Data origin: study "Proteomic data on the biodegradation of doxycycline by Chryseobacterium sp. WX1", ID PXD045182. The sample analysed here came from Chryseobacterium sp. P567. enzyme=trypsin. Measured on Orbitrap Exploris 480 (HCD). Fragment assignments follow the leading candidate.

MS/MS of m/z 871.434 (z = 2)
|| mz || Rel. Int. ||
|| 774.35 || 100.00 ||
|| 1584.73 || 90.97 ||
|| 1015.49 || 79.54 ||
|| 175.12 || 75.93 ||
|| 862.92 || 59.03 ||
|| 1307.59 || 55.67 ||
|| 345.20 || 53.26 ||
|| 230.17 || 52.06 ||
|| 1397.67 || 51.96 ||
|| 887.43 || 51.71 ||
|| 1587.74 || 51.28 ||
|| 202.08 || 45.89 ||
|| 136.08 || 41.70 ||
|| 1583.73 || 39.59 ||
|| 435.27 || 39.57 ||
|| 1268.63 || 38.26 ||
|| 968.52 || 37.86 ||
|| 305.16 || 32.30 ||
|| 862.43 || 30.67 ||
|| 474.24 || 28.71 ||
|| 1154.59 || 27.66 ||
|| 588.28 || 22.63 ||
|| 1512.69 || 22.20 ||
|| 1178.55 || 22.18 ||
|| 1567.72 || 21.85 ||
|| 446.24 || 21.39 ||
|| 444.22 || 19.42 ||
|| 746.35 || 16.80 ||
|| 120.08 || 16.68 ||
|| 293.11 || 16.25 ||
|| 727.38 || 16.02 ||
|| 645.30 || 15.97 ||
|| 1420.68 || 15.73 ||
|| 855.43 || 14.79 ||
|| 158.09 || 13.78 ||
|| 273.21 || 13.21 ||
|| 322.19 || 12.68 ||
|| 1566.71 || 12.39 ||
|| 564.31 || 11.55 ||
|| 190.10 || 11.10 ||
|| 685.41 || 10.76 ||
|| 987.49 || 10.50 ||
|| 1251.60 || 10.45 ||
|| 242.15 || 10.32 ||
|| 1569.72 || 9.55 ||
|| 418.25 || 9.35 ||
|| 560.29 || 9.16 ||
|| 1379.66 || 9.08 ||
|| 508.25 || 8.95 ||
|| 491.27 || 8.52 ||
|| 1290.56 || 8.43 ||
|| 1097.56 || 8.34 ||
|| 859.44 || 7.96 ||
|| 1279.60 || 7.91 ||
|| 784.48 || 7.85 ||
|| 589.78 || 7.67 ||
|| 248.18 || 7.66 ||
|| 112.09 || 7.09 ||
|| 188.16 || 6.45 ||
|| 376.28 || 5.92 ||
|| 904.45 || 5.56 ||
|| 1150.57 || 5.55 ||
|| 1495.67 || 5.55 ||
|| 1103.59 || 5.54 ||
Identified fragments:
* 175.12 = y1 +R
* 322.19 = y2 +F
* 435.27 = y3 +I
* 564.31 = y4 +E
* 727.38 = y5 +Y
* 855.43 = y6 +Q
* 968.52 = y7 +L
* 1097.56 = y8 +E
* 1154.59 = y9 +G
* 1268.63 = y10 +N
* 1397.67 = y11 +E
* 345.20 = b1 +[+229.1629]-D
* 474.24 = b2 +E
* 588.28 = b3 +N
* 645.30 = b4 +G
* 774.35 = b5 +E
* 887.43 = b6 +L
* 1015.49 = b7 +Q
* 1178.55 = b8 +Y
* 1307.59 = b9 +E
* 1420.68 = b10 +I
* 158.09 = y1-NH3
* 305.16 = y2-NH3
* 418.25 = y3-NH3
* 1251.60 = y10-NH3
* 1379.66 = y11-H2O
* 1290.56 = b9-NH3
* 446.24 = a2
* 560.29 = a3
* 746.35 = a5
* 859.44 = a6
* 987.49 = a7
* 1279.60 = a9
* 862.43 = precursor-H2O++
* 862.92 = precursor-NH3++
* 242.15 = internal-LQ
* 293.11 = internal-YE
* 112.09 = imm R-NH3
* 120.08 = imm F
* 136.08 = imm Y
* 230.17 = cleaved tag
Putative IDs:
- [+229.1629]-DENGELQYEIFR - 99%
Chemical formula: C74[13C]4H117N18[15N]O26
Bond coverage: 11 of 11
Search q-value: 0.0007
Measured neutral mass: 1740.853 Da